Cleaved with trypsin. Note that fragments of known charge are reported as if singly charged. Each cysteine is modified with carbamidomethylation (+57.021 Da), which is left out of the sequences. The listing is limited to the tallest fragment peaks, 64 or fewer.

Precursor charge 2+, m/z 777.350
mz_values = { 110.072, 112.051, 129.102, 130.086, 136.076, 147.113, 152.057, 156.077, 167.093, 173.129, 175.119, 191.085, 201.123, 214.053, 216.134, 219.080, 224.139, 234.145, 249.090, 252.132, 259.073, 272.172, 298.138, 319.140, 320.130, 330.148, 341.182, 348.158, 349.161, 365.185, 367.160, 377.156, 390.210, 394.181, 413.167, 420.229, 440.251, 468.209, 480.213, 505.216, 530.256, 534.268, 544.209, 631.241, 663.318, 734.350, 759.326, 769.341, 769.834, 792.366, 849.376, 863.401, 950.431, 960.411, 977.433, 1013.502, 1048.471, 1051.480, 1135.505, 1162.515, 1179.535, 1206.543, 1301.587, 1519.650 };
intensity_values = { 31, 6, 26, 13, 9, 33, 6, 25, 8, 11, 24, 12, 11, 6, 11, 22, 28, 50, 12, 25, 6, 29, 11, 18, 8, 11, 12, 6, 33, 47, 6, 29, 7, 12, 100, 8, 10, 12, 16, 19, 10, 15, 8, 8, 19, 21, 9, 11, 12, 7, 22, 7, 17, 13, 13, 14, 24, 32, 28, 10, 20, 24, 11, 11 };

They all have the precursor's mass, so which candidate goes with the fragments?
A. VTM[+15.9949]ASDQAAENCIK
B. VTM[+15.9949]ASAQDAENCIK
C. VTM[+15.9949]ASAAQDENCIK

Choice B, VTM[+15.9949]ASAQDAENCIK. Matched b and y ion counts: 10 for A, 12 for B and 10 for C.

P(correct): 99%
Fragment ions:
129.102 → y1-H2O
130.086 → y1-NH3
147.113 → y1
173.129 → a2
201.123 → b2
320.130 → TM[+15.9949]A internal
330.148 → b3-H2O
348.158 → b3
420.229 → y3
480.213 → y8-H2O²⁺
534.268 → y4
663.318 → y5
734.350 → y6
849.376 → y7
960.411 → y8-NH3
977.433 → y8
1048.471 → y9
1135.505 → y10
1206.543 → y11